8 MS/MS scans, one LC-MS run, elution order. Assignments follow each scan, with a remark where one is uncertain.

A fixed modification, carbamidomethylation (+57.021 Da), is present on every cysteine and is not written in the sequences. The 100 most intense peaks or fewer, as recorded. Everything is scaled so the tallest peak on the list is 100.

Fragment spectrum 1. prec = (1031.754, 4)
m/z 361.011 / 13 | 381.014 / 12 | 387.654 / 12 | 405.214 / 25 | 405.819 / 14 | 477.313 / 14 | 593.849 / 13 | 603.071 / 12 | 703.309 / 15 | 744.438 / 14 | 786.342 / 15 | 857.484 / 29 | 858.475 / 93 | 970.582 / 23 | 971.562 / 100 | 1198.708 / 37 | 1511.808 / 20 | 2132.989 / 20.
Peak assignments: {"744.438": "y7", "858.475": "y8 +N", "971.562": "y9 +L", "703.309": "b9", "786.342": "b10-H2O"}
Rank 1: NGTSGASGATGQNGQTYSEQAIQYLQGQQNILNN[Deamidated]AANLLK (less likely); NGTSGASGATGQNGQTYSEQAIQYLQGQQNILNNAAN[Deamidated]LLK (less likely)
Neutral mass: 4122.987 Da

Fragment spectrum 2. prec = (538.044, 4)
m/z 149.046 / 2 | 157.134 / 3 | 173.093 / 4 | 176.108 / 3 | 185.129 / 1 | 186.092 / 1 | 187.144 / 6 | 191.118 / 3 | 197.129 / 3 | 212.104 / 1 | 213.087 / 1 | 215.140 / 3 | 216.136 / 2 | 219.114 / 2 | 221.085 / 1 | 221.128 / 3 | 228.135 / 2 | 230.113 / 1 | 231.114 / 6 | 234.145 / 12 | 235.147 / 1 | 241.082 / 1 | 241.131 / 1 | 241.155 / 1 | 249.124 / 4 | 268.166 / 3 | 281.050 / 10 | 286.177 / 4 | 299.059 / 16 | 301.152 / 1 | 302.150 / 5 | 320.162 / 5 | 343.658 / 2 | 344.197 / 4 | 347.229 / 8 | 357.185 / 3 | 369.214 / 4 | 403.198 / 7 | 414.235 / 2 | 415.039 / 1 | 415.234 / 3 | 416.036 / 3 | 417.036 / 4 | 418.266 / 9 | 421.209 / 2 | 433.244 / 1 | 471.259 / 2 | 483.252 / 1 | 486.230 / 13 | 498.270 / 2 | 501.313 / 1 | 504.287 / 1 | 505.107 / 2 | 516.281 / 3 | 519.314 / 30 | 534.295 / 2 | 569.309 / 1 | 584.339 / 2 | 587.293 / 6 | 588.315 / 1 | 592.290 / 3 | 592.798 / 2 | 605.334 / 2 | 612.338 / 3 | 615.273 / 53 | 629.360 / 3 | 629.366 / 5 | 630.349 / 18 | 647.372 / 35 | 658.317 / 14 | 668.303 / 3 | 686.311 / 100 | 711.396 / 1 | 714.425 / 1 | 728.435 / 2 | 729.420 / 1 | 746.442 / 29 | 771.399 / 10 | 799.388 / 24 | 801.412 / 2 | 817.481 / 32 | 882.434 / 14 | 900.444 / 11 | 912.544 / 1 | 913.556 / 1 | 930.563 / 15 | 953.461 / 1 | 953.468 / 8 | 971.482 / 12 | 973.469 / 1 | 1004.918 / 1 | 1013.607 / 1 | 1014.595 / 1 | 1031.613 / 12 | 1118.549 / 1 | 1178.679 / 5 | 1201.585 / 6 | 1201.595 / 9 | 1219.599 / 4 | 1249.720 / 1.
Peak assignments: no ion series assigned
Rank 1: no confident match
Neutral mass: 2148.147 Da

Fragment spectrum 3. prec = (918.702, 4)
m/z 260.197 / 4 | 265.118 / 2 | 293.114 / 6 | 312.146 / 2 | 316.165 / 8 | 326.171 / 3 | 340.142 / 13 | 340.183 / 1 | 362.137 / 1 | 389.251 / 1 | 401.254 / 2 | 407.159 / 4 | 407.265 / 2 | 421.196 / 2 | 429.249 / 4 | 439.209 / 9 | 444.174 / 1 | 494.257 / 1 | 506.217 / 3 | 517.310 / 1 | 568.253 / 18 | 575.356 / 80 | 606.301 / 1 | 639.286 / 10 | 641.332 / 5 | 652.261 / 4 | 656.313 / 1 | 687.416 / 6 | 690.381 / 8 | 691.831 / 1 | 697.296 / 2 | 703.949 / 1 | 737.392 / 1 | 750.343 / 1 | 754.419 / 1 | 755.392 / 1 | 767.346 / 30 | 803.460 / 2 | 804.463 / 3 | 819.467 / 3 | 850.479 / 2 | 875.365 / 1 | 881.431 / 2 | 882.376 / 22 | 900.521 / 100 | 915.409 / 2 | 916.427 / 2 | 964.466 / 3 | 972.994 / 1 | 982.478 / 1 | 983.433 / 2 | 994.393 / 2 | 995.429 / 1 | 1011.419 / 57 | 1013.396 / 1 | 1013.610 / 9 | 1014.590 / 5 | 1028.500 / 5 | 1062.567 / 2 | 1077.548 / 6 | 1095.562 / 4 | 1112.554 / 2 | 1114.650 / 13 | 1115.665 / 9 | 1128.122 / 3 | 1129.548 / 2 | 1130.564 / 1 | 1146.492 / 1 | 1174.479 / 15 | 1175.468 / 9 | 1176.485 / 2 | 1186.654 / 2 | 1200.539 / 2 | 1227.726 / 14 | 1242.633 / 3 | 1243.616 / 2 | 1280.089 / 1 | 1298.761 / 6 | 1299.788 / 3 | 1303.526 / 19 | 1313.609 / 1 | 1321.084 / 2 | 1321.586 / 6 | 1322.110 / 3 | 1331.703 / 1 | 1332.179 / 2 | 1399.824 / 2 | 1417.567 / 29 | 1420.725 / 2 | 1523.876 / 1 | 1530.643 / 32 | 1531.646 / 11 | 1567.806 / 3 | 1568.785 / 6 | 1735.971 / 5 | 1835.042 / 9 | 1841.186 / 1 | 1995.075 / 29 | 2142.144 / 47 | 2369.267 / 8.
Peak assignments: {"260.197": "y2 +LK", "407.265": "y3 +F", "575.356": "y5 +PA", "690.381": "y6 +D", "803.460": "y7 +I", "900.521": "y8 +P", "1013.610": "y9 +L", "1114.650": "y10 +T", "1227.726": "y11 +I", "1298.761": "y12 +A", "1735.971": "y16", "1835.042": "y17 +V", "1995.075": "y18 +C", "2142.144": "y19 +F", "1128.122": "y20++ +L", "2369.267": "y21 +N", "340.142": "b2 +H[Oxidation]W", "439.209": "b3 +V", "568.253": "b4 +E", "639.286": "b5 +A", "767.346": "b6 +Q", "882.376": "b7 +D", "1011.419": "b8 +E", "506.217": "b8++", "1174.479": "b9 +Y", "1303.526": "b10 +E", "652.261": "b10++", "1417.567": "b11 +N", "1530.643": "b12 +L", "1062.567": "y19-H2O++", "421.196": "b3-H2O", "994.393": "b8-NH3", "1321.084": "b22-H2O++", "1321.586": "b22-NH3++", "312.146": "a2", "1146.492": "a9", "265.118": "internal-EY-CO", "293.114": "internal-EY", "316.165": "internal-PAF", "326.171": "internal-PID", "407.159": "internal-YEN", "429.249": "internal-PAFL", "444.174": "internal-EAQD", "494.257": "internal-PIDPA", "641.332": "internal-PIDPAF", "1531.646": "b12 iso1"}
Rank 1: H[Oxidation]WVEAQDEYENLFCVVNSHAITLPIDPAFLK (about even); HW[Oxidation]VEAQDEYENLFCVVNSHAITLPIDPAFLK (less likely)
Neutral mass: 3670.779 Da

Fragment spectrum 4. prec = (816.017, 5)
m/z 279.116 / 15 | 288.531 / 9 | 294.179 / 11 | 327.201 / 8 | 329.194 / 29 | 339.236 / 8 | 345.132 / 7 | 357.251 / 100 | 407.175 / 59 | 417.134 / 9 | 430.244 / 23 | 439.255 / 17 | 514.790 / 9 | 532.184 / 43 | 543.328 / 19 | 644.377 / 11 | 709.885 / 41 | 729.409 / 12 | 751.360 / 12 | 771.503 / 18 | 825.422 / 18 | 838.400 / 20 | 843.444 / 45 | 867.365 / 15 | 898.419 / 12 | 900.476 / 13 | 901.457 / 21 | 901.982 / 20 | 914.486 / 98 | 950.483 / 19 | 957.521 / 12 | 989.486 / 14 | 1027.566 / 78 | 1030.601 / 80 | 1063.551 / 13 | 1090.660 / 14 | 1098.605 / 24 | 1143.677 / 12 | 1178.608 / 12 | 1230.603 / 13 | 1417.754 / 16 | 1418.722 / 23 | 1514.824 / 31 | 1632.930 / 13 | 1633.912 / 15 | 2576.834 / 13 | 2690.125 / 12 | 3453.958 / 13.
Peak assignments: {"357.251": "y3 +PLK", "543.328": "y4 +W", "729.409": "y5 +W", "843.444": "y6 +N", "914.486": "y7 +A", "1027.566": "y8 +L", "1098.605": "y9 +A", "279.116": "b2 +MF", "407.175": "b3 +Q", "339.236": "y3-H2O", "327.201": "internal-LNV", "439.255": "internal-PLLD"}
Rank 1: MFQPLLDAFIDSTHLDETTH[Oxidation]KPPLNVALANWWPLK with an M+1 precursor (less likely); MFQPLLDAFIDSTH[Oxidation]LDETTHKPPLNVALANWWPLK with an M+1 precursor (less likely); M[Oxidation]FQPLLDAFIDSTHLDETTHKPPLN[Deamidated]VALANWWPLK (less likely); MFQP[Oxidation]LLDAFIDSTHLDETTHKPPLNVALANWWPLK with an M+1 precursor (less likely)
Neutral mass: 4075.049 Da (M+1 peak)

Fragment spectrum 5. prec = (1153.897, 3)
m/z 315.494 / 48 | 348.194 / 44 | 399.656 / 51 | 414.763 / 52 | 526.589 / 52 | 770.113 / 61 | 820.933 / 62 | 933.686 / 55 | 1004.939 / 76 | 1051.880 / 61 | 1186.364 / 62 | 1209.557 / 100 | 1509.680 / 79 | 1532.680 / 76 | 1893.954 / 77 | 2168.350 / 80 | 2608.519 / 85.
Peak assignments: {"1509.680": "y13", "348.194": "b3 +FIS"}
Rank 1: FISLAYENIASIPSVMNVGSGVDYSIEEYYK with an M+1 precursor (less likely)
Neutral mass: 3458.669 Da (M+1 peak)

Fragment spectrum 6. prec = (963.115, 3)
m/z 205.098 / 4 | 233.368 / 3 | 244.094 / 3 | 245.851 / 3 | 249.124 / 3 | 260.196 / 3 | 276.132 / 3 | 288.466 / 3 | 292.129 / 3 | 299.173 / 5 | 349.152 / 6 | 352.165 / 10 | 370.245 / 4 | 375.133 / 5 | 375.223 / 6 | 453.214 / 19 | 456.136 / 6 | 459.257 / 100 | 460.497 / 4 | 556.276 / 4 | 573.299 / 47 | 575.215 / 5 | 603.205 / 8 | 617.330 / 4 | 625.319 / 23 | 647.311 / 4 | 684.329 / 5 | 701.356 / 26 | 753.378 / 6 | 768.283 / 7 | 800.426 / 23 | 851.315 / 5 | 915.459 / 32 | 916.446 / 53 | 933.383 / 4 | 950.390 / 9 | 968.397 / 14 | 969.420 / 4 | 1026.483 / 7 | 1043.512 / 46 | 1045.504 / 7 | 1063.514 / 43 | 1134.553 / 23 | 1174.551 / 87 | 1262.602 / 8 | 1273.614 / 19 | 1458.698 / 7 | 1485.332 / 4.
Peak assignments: {"260.196": "y2 +LK", "375.223": "y3 +D", "625.319": "y5 +SY", "753.378": "y6 +Q", "916.446": "y7 +Y", "1063.514": "y8 +F", "1045.504": "y8-H2O", "1174.551": "y9-H2O", "299.173": "internal-ALN"}
Rank 1: FFTPELNESALNGFQEFYQSYDLK (highly likely)
Modifications: none
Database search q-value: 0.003
Neutral mass: 2886.323 Da

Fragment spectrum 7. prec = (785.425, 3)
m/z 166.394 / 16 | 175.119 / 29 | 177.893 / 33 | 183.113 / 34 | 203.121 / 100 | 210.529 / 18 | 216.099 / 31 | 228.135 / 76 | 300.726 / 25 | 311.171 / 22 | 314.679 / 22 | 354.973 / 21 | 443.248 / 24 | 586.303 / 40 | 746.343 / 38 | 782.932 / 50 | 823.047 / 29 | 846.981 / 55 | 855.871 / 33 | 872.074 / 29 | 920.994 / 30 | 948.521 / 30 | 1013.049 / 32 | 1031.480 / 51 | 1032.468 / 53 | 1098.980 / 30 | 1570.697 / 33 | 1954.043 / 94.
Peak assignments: {"175.119": "y1 +R", "782.932": "y13++", "846.981": "y14++ +Q", "1954.043": "y16 +NF", "1013.049": "y17++ +A", "228.135": "b2 +IN", "311.171": "b3-H2O"}
Rank 1: INTANFQFLFNLGLRMNLAR with an M+1 precursor (highly likely)
Modifications: none
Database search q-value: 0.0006
Neutral mass: 2353.253 Da (M+1 peak)

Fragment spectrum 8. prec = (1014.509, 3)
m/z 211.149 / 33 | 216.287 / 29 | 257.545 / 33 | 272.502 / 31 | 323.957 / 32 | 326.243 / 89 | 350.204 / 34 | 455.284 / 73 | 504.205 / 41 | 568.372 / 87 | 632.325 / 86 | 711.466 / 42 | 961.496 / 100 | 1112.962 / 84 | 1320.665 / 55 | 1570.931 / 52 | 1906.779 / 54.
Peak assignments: no ion series assigned
Rank 1: unidentified
Neutral mass: 3040.505 Da

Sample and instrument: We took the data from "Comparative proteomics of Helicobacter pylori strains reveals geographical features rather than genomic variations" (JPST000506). Sample details: organism: Helicobacter pylori. Cleaved with trypsin.